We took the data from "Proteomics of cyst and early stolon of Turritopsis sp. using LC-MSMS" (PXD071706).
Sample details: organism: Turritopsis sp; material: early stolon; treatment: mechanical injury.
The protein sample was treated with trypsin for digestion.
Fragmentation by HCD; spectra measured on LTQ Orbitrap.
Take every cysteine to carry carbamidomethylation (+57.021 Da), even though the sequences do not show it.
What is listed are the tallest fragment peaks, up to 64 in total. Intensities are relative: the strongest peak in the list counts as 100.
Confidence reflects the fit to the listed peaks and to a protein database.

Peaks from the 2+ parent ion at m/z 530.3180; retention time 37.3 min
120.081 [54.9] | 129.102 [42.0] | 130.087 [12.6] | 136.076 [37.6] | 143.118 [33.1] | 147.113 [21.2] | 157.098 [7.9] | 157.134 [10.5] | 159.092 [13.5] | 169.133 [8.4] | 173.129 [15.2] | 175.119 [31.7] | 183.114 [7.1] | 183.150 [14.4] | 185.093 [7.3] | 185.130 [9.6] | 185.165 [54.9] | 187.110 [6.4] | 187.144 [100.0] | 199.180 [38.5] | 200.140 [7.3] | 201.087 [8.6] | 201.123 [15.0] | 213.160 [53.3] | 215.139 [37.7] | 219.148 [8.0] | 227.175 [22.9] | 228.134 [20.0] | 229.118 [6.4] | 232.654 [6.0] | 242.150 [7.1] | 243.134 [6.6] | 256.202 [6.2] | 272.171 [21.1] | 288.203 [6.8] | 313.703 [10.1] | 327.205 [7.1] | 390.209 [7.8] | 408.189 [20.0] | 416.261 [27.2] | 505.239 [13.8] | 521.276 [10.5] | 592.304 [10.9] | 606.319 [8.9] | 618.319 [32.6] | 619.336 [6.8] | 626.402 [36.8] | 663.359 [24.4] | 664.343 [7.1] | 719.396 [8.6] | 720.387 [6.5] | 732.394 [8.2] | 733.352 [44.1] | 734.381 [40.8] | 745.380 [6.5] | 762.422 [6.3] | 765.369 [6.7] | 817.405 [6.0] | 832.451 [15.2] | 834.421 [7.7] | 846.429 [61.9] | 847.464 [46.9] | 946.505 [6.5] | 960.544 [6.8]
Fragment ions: y_1 at 147.113; y_3 at 408.189; y_4 at 521.276; y_5 at 592.304; y_6 at 663.359; y_7 at 734.381; y_8 at 847.464; y_9 at 960.544; b_2 at 213.160; y_1-H2O at 129.102; y_1-NH3 at 130.087; a_2 at 185.165
First choice: VLLAAAICTK
Chance of being right: 99%
Mods: only the fixed ones
Precursor mass error: +5.3 ppm
Intensity explained: 27%
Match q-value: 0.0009
Neutral mass: 1058.621 Da